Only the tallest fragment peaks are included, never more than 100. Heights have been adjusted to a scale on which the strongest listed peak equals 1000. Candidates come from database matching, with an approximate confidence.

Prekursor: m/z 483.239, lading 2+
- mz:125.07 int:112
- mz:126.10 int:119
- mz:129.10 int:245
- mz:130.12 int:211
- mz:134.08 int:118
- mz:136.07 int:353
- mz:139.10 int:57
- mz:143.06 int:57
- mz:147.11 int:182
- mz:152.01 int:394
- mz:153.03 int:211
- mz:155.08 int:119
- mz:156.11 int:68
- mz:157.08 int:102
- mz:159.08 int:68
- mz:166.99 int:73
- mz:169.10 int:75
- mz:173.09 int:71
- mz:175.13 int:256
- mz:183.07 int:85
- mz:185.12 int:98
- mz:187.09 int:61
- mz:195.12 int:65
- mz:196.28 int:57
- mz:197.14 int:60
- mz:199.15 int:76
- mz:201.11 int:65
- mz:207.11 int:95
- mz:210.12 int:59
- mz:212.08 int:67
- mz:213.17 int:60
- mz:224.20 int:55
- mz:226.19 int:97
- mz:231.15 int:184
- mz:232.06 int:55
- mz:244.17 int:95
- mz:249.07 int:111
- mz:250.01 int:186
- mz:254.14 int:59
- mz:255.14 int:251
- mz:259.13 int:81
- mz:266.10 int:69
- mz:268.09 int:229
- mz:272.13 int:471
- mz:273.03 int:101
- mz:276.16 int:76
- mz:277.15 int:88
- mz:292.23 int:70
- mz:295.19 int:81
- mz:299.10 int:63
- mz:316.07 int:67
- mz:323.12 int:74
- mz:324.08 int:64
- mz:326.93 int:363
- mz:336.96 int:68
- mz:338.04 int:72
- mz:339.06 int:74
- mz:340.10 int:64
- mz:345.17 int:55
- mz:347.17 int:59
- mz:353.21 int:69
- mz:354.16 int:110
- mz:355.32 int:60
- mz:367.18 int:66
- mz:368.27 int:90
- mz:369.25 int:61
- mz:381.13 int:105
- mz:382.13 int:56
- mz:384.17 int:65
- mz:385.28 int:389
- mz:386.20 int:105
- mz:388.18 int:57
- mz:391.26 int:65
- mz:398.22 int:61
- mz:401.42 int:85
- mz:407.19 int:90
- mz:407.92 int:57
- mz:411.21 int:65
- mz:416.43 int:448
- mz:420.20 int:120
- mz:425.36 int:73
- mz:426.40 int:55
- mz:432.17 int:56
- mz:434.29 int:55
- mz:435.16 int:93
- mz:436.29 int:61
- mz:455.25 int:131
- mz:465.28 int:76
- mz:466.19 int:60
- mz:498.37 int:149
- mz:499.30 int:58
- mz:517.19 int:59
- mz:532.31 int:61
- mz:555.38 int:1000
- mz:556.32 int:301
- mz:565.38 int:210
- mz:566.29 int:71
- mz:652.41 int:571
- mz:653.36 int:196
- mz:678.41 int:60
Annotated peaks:
| m/z | ion |
|---|---|
| 411.21 | y(3) |
| 175.13 | b(2) |
| 272.13 | b(3) |
| 385.28 | b(4) |
| 555.38 | b(5) |
| 652.41 | b(6) |
| 326.93 | b(6)(2+) |
| 129.10 | y(1)-H2O |
| 157.08 | b(2)-H2O |
| 254.14 | b(3)-H2O |
| 244.17 | a(3) |
| 147.11 | y(1) or a(2) |
| 386.20 | b(4) iso1 |
| 556.32 | b(5) iso1 |
| 653.36 | b(6) iso1 |
Leading candidate: SSPIK[+42.0106]PS[+79.9663]K, fairly high
Mods: acetylation on K5 and phosphorylation on S7; Formula: C39H69N10O16P; Observed mass: 964.463 Da; Residues the ladder does not order: S7-K8

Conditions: Source organism: Mus musculus. Instrument for these spectra: Orbitrap Fusion Lumos. Expect fragment mass errors of up to 0.5 m/z.